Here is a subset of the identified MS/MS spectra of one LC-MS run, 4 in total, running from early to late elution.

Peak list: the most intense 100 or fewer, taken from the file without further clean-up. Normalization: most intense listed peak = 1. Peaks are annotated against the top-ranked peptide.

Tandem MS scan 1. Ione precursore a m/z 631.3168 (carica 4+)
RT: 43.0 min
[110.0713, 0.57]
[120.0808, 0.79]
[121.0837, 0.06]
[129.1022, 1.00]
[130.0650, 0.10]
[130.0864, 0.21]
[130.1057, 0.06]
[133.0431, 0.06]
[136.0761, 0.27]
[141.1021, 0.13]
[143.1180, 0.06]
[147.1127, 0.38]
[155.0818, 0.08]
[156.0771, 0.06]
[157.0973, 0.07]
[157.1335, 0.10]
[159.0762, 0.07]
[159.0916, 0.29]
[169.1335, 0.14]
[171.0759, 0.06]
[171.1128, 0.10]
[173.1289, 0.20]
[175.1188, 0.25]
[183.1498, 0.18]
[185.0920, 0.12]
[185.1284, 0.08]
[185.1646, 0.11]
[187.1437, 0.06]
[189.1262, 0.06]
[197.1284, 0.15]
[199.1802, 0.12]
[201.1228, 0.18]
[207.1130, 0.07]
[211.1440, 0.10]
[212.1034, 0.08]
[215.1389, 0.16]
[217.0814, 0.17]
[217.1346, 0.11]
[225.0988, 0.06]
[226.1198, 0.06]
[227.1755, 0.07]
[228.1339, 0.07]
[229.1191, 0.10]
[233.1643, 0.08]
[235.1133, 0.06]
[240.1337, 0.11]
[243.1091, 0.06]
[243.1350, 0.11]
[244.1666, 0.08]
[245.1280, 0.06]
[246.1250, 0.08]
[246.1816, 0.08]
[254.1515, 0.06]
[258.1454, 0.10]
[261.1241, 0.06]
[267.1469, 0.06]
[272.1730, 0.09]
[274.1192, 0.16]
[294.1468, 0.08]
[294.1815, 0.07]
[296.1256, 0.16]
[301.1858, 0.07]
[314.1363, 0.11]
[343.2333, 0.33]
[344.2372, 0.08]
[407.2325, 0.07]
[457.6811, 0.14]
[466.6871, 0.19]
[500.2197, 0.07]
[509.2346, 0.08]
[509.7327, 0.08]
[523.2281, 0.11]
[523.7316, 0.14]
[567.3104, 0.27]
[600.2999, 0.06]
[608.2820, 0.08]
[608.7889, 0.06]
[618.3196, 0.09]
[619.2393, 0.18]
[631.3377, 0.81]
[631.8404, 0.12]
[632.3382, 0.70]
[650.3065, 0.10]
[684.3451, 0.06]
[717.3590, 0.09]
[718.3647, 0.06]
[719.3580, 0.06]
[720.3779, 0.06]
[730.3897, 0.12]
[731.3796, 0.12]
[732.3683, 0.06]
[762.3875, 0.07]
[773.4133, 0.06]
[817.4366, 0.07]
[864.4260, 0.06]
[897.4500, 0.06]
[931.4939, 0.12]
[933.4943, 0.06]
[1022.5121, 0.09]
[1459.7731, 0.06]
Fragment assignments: 110.0713 (imm. H), 120.0808 (imm. F), 121.0837 (imm. F+i), 129.1022 (y1-H2O), 130.0864 (y1-NH3), 130.1057 (y1-H2O+i), 133.0431 (imm. C(cam)), 147.1127 (y1), 159.0916 (imm. W), 225.0988 (b2), 246.1816 (y2), 296.1256 (internal PSE-H2O), 314.1363 (internal PSE), 343.2333 (y3), 344.2372 (y3+i), 457.6811 (b8-H2O²⁺), 466.6871 (b8²⁺), 523.2281 (b9²⁺), 523.7316 (b9²⁺+i), 608.2820 (b11²⁺), 608.7889 (b11²⁺+i), 619.2393 (b5), 731.3796 (y6), 931.4939 (y8)
Peptide: HSC(+57.02)PHPSEILGTFKSISWDPVK, probability 0.90
Precursor mass error: -1.7 ppm
Bond coverage: 10 of 21

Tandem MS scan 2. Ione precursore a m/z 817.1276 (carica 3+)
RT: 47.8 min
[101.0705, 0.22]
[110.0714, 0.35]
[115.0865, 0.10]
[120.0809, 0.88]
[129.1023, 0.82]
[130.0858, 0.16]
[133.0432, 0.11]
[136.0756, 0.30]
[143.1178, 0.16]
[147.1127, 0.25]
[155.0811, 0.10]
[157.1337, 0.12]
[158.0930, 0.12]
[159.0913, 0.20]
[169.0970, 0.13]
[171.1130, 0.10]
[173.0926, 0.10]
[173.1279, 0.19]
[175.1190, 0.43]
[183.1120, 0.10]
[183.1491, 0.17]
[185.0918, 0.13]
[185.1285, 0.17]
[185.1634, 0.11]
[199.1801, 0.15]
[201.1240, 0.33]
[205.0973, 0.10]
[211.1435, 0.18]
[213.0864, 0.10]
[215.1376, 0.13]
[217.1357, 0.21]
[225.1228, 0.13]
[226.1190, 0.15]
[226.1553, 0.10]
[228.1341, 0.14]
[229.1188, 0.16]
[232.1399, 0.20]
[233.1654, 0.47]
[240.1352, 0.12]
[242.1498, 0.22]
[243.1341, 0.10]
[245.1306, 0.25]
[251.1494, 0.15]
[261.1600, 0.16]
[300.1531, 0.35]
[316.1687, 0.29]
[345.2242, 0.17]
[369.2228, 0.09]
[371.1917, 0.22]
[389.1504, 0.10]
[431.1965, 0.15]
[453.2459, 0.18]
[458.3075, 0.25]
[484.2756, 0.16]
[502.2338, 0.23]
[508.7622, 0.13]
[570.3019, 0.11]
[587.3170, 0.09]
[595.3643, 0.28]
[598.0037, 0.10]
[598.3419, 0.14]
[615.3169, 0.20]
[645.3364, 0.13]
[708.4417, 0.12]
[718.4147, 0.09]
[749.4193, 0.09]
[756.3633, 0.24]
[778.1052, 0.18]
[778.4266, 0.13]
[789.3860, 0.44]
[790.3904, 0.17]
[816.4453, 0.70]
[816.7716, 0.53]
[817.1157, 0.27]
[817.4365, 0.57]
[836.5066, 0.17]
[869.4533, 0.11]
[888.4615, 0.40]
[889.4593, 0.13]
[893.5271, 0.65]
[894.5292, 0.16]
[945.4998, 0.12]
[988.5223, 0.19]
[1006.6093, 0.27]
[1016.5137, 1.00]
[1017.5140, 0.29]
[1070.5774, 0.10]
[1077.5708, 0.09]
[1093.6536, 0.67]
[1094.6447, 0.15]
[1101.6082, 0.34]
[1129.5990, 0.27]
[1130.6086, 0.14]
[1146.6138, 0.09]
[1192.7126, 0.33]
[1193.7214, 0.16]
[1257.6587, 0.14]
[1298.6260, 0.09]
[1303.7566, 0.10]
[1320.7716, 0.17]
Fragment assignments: 101.0705 (imm. Q), 110.0714 (imm. H), 120.0809 (imm. F), 143.1178 (internal LG-CO), 157.1337 (internal LA-CO), 158.0930 (y1-NH3), 171.1130 (internal LG), 173.1279 (internal SL-CO), 175.1190 (y1), 183.1120 (internal SL-H2O), 185.1285 (internal LA), 201.1240 (internal SL), 228.1341 (internal VQ), 232.1399 (y2), 233.1654 (a2), 242.1498 (internal QI), 251.1494 (internal LH), 261.1600 (b2), 345.2242 (y3), 458.3075 (y4), 508.7622 (b9²⁺), 595.3643 (y5), 708.4417 (y6), 789.3860 (b7), 790.3904 (b7+i), 836.5066 (y7), 888.4615 (b8), 889.4593 (b8+i), 893.5271 (y8), 894.5292 (y8+i), 988.5223 (a9), 1006.6093 (y9), 1016.5137 (b9), 1017.5140 (b9+i), 1093.6536 (y10), 1101.6082 (a10), 1129.5990 (b10), 1130.6086 (b10+i), 1192.7126 (y11), 1193.7214 (y11+i), 1257.6587 (b11), 1303.7566 (y12-NH3), 1320.7716 (y12)
Peptide: FLAERGDVQIQVSLGQLHLIGR, probability 0.99
Precursor mass error: +0.3 ppm
Bond coverage: 16 of 21

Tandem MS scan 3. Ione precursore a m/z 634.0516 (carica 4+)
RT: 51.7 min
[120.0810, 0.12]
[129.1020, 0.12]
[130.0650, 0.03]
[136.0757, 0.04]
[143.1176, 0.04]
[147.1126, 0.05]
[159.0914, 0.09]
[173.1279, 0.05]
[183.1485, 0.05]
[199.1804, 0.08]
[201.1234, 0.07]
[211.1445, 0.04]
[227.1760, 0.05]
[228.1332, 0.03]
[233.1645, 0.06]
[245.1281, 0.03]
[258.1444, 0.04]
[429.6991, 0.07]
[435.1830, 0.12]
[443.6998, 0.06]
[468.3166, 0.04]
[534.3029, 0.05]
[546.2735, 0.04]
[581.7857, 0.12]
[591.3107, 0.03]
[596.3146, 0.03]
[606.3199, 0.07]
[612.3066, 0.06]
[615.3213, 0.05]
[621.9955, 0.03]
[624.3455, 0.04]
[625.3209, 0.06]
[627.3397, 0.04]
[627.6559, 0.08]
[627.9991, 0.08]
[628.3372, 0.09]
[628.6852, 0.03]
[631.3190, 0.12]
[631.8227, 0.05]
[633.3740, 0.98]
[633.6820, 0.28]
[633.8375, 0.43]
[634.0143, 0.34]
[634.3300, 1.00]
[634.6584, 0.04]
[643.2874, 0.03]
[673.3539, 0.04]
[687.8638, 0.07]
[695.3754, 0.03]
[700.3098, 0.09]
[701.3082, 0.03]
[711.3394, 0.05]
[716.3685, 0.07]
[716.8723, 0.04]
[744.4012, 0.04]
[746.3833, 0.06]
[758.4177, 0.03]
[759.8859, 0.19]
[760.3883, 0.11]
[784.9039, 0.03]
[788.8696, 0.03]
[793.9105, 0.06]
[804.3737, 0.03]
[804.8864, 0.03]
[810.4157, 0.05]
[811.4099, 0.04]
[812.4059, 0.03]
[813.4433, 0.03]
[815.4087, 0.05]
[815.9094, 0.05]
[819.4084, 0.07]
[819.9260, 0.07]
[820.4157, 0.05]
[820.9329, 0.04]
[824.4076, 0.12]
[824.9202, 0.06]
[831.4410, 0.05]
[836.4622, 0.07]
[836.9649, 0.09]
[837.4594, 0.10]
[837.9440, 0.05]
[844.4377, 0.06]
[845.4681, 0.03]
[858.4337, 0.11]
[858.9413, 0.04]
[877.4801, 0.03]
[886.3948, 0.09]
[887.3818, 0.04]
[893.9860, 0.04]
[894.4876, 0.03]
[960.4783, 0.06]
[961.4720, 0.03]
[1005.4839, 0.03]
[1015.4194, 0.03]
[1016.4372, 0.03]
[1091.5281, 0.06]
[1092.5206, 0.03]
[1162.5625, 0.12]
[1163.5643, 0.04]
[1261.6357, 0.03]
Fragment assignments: 120.0810 (imm. F), 129.1020 (y1-H2O), 147.1126 (y1), 159.0914 (imm. W), 258.1444 (y2-H2O), 435.1830 (b7-NH3²⁺), 443.6998 (b7²⁺), 546.2735 (y9²⁺), 581.7857 (y10²⁺), 631.3190 (y11²⁺), 631.8227 (y11²⁺+i), 643.2874 (b5), 687.8638 (y12²⁺), 700.3098 (b6), 701.3082 (b6+i), 716.3685 (y13²⁺), 716.8723 (y13²⁺+i), 744.4012 (y6), 759.8859 (y14²⁺), 760.3883 (y14²⁺+i), 813.4433 (y7-H2O), 815.4087 (y15-H2O²⁺), 815.9094 (y15-H2O²⁺+i), 824.4076 (y15²⁺), 831.4410 (y7), 886.3948 (b7), 960.4783 (y8), 1015.4194 (b8), 1091.5281 (y9), 1162.5625 (y10), 1163.5643 (y10+i), 1261.6357 (y11)
Peptide: KPEC(+57.02)QGWESGLVAMESAFHLEK, probability 0.99
Precursor mass error: -0.2 ppm
Bond coverage: 13 of 21

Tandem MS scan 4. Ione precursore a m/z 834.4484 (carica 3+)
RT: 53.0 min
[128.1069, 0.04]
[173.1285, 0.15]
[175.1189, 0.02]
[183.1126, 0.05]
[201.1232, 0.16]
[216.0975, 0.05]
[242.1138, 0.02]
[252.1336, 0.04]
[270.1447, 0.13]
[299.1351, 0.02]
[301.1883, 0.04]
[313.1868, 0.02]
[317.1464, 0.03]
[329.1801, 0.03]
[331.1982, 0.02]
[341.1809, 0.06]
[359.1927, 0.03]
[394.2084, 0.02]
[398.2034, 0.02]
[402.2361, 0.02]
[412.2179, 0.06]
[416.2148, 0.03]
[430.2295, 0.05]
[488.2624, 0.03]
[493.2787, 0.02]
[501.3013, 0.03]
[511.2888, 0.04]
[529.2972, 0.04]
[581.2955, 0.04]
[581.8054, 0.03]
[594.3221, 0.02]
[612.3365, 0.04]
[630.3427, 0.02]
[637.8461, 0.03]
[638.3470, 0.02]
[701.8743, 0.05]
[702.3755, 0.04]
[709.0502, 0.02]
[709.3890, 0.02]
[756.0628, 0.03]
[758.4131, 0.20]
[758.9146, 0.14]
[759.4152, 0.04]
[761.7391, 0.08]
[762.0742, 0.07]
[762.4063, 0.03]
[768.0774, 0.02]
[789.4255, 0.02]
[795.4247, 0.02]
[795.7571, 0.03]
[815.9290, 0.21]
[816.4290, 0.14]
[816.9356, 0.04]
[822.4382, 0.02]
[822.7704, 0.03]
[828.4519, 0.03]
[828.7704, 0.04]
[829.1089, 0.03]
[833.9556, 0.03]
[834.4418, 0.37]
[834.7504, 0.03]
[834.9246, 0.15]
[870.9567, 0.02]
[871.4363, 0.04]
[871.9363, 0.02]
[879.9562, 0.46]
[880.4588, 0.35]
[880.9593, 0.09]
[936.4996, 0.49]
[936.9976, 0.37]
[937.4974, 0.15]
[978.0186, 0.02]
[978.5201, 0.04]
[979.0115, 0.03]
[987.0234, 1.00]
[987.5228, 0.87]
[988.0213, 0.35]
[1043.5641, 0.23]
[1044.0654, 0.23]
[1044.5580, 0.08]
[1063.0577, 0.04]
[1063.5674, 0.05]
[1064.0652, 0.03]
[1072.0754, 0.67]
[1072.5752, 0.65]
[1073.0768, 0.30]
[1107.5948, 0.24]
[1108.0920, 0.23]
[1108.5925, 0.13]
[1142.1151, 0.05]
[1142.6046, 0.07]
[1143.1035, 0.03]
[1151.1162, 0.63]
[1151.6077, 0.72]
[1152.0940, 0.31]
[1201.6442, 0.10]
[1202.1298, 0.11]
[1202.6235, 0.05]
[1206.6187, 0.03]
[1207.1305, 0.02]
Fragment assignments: 173.1285 (a2), 175.1189 (y1), 183.1126 (b2-H2O), 201.1232 (b2), 216.0975 (internal SAG), 270.1447 (b3-H2O), 317.1464 (internal TSAG), 329.1801 (internal SAGL), 331.1982 (a4), 341.1809 (b4-H2O), 359.1927 (b4), 398.2034 (b5-H2O), 416.2148 (b5), 488.2624 (y8²⁺), 501.3013 (a6), 511.2888 (b6-H2O), 529.2972 (b6), 581.2955 (y9²⁺), 612.3365 (b7-H2O), 630.3427 (b7), 637.8461 (y10²⁺), 638.3470 (y10²⁺+i), 701.8743 (y11²⁺), 702.3755 (y11²⁺+i), 758.4131 (y12²⁺), 758.9146 (y12²⁺+i), 759.4152 (y12²⁺+2i), 815.9290 (y13²⁺), 816.4290 (y13²⁺+i), 816.9356 (y13²⁺+2i), 828.4519 (parent-H2O³⁺), 828.7704 (parent-NH3³⁺), 829.1089 (parent-NH3³⁺+i), 870.9567 (y14-H2O²⁺), 871.4363 (y14-NH3²⁺), 871.9363 (y14-NH3²⁺+i), 879.9562 (y14²⁺), 880.4588 (y14²⁺+i), 880.9593 (y14²⁺+2i), 936.4996 (y15²⁺), 936.9976 (y15²⁺+i), 937.4974 (y15²⁺+2i), 978.0186 (y16-H2O²⁺), 978.5201 (y16-NH3²⁺), 987.0234 (y16²⁺), 987.5228 (y16²⁺+i), 988.0213 (y16²⁺+2i), 1043.5641 (y17²⁺), 1044.0654 (y17²⁺+i), 1044.5580 (y17²⁺+2i), 1072.0754 (y18²⁺), 1072.5752 (y18²⁺+i), 1073.0768 (y18²⁺+2i), 1107.5948 (y19²⁺), 1108.0920 (y19²⁺+i), 1108.5925 (y19²⁺+2i), 1142.1151 (y20-H2O²⁺), 1151.1162 (y20²⁺), 1201.6442 (y21²⁺)
Peptide: VTSAGLTLQDLQLWC(+57.02)NLRSVAR, probability 0.99
Precursor mass error: +0.5 ppm
Bond coverage: 15 of 21

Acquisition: Sample details: run type: standard. Fragmentation by HCD. The peptides are synthetic standards.